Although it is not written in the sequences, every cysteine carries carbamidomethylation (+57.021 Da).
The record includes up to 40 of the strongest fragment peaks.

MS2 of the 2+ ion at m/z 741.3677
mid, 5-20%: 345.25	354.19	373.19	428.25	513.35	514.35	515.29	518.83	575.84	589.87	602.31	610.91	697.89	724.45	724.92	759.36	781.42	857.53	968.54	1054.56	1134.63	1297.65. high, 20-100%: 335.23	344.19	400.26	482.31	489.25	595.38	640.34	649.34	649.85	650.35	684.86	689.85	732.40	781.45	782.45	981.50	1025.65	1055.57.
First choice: LAGN[Deamidated]ASWGEIFSTK - 0.65; alternatively LAGN[Deamidated]ASWGELFSTK - 0.30
Labelled peaks under the best match:
mz,ion
335.23,y3
400.26,a5
428.25,b5
482.31,y4
515.29,b6
518.83,y9-18^2+
595.38,y5
640.34,y12-18^2+
649.34,y12^2+
684.86,y13^2+
724.45,y6
732.40,prec-18^2+
781.45,y7
782.45,y7 isotope
1054.56,y9
1297.65,y12

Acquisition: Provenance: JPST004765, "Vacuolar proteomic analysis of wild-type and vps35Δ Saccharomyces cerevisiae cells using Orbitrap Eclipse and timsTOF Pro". Source organism: Saccharomyces cerevisiae. Recorded for this sample: strain: BY4741; material: isolated vacuoles; genotype: vps35 deletion; time: stationary phase. The digesting enzyme was trypsin. Fragment masses are of low resolution, good to about 0.5 m/z.